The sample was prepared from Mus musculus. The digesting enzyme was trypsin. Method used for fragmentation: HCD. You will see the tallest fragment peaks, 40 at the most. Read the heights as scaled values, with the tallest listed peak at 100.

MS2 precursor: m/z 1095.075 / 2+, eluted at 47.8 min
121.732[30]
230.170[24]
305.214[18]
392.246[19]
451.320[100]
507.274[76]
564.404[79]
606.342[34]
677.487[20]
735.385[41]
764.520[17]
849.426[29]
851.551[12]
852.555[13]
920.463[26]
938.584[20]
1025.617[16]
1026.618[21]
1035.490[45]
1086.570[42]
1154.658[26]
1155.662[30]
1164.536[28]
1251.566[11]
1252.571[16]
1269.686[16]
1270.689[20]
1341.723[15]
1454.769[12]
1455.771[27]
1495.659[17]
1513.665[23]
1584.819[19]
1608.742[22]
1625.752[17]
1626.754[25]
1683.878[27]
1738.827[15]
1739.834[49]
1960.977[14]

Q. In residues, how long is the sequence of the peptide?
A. 15 amino acid residues.

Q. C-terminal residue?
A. K (lysine).

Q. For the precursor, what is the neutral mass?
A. Subtract 1.00728 from the m/z and multiply the result by 2: 2188.135 Da.

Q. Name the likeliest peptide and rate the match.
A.
1. (tmtpro)-SDVENADESSSSILK(tmtpro) - 99%

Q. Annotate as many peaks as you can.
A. 305.214 intact tag; 392.246 b1; 451.320 y1; 507.274 b2; 564.404 y2; 606.342 b3; 677.487 y3; 735.385 b4; 764.520 y4; 849.426 b5; 851.551 y5; 920.463 b6; 938.584 y6; 1025.617 y7; 1035.490 b7; 1086.570 precursor-NH3++; 1154.658 y8; 1155.662 y8 iso1; 1164.536 b8; 1251.566 b9; 1252.571 b9 iso1; 1269.686 y9; 1270.689 y9 iso1; 1454.769 y11; 1625.752 b13; 1626.754 b13 iso1; 1738.827 b14